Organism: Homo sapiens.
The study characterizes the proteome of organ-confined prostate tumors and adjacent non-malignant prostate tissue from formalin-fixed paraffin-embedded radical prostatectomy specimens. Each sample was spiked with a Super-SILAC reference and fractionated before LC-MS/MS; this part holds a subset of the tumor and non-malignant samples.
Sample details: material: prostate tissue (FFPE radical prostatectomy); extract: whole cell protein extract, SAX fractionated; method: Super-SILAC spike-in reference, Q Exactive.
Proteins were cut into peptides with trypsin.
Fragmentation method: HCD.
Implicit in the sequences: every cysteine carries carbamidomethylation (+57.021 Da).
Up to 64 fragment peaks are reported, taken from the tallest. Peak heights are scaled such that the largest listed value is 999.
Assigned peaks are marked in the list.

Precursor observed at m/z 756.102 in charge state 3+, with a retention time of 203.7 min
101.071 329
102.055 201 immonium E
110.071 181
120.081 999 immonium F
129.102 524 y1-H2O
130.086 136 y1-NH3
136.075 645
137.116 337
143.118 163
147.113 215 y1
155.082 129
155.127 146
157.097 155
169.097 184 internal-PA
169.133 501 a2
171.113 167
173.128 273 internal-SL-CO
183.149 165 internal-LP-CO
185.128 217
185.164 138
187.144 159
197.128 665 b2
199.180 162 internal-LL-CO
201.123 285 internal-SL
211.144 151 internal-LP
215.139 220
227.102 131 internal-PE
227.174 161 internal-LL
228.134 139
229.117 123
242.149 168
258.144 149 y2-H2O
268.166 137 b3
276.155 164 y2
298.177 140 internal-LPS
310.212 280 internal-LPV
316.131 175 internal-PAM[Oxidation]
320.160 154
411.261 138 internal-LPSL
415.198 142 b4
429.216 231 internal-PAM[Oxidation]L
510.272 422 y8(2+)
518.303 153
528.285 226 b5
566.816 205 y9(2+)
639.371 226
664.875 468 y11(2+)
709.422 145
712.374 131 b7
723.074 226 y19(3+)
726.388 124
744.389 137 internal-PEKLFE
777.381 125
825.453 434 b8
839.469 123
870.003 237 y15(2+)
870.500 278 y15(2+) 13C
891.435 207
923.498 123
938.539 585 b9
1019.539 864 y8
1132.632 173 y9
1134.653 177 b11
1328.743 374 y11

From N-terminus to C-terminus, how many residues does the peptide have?
20 residues long.

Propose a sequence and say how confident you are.
#1 VPAM[Oxidation]LPSLLPVLPEKLFEEK, probability 98%